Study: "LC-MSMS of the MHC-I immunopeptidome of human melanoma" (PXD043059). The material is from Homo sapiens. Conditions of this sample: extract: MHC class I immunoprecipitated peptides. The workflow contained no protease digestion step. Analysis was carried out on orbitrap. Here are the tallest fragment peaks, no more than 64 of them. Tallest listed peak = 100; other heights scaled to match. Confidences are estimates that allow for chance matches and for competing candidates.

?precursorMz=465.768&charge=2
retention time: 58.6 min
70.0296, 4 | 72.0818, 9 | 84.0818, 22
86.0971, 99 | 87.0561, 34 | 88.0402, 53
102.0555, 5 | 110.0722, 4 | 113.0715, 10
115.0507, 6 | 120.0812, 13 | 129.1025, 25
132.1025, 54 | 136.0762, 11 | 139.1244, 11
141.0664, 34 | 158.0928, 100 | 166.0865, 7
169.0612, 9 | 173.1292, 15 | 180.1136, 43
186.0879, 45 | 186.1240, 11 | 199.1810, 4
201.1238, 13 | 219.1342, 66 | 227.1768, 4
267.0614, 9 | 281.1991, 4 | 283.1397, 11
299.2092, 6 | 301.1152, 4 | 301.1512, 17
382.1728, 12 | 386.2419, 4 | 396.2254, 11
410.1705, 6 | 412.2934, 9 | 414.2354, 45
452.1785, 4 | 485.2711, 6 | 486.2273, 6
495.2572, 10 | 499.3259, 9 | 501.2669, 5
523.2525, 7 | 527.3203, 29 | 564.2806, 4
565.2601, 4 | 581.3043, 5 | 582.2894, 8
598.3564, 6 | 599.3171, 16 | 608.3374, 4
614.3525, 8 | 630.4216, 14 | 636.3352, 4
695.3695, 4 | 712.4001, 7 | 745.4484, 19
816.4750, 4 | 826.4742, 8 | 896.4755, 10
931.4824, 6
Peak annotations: 158.0928 [a2] | 86.0971 [immonium L/I] | 219.1342 [y2] | 132.1025 [y1] | 88.0402 [immonium D] | 186.0879 [b2] | 414.2354 [internal DGKI] | 87.0561 [a1] | 84.0818 [immonium K-NH3] | 745.4484 [y7] | 301.1512 [internal DGK] | 599.3171 [b6] | 630.4216 [y6] | 201.1238 [y2-H2O] | 186.1240 [internal GK] | 412.2934 [internal GKII] | 169.0612 [b2-NH3] | 582.2894 [b6-NH3] | 712.4001 [b7] | 299.2092 [internal GKI] | 486.2273 [b5] | 581.3043 [b6-H2O] | 301.1152 [b3] | 199.1810 [internal II-CO] | 227.1768 [internal II] | 695.3695 [b7-NH3]
Proposed peptides:
  NADGKIISL	0.99
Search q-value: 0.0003 | Source protein: Bifunctional glutamate/proline--tRNA ligase (EPRS1, P07814) | Measured neutral mass: 929.521 Da | Stretches of unproven order: N1-A2, G4-K5